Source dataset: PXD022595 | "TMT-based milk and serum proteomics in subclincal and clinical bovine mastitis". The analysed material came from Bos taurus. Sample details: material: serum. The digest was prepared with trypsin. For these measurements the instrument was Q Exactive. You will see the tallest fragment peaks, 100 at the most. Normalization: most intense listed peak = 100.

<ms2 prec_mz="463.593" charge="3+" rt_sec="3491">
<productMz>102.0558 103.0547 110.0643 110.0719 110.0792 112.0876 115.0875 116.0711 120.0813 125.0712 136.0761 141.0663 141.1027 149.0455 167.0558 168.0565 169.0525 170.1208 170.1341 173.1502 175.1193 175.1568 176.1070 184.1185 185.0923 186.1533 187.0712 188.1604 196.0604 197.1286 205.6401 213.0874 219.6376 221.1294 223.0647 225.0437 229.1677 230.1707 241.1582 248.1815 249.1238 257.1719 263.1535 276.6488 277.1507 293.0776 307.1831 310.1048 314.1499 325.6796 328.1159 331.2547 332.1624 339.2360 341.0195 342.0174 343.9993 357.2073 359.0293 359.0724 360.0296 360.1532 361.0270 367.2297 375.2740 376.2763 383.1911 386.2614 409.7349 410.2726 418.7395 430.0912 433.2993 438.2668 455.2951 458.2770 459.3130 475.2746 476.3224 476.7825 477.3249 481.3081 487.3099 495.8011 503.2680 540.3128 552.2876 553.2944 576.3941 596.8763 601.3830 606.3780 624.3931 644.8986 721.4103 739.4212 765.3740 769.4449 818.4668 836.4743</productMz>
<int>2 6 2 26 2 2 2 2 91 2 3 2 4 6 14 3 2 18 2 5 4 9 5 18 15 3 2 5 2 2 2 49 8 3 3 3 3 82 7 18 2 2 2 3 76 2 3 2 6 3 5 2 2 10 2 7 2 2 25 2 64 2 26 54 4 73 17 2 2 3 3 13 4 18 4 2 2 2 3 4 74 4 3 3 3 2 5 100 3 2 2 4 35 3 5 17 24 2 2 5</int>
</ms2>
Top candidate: [TMT6plex]-HADPDFTK[TMT6plex]
Confidence: secure, 99%
Close rivals: nothing close
Mods: a TMT 6/10/11-plex tag on the N-terminus and a TMT 6/10/11-plex tag on K8
Matched intensity: 70%
Cleavages seen: 7 of 7
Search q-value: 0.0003
Organism: Bos taurus
What each peak is: y1 = 376.28 | y2 = 477.32 | y3 = 624.39 | y4 = 739.42 | y5 = 836.47 | y5^2 = 418.74 | b1 = 367.23 | b1^2 = 184.12 | b2 = 438.27 | b2^2 = 219.64 | b3 = 553.29 | b3^2 = 277.15 | b4^2 = 325.68 | b5 = 765.37 | b5^2 = 383.19 | y2-H2O = 459.31 | y3-H2O = 606.38 | y4-H2O = 721.41 | y5-H2O = 818.47 | y5-H2O^2 = 409.73 | a1 = 339.24 | a2 = 410.27 | internal-DP-CO = 185.09 | internal-AD = 187.07 | internal-DP = 213.09 | internal-FT-CO = 221.13 | internal-FT = 249.12 | internal-DPD = 328.12 | internal-PDF = 360.15 | H immonium = 110.07 | F immonium = 120.08 | whole tag = 230.17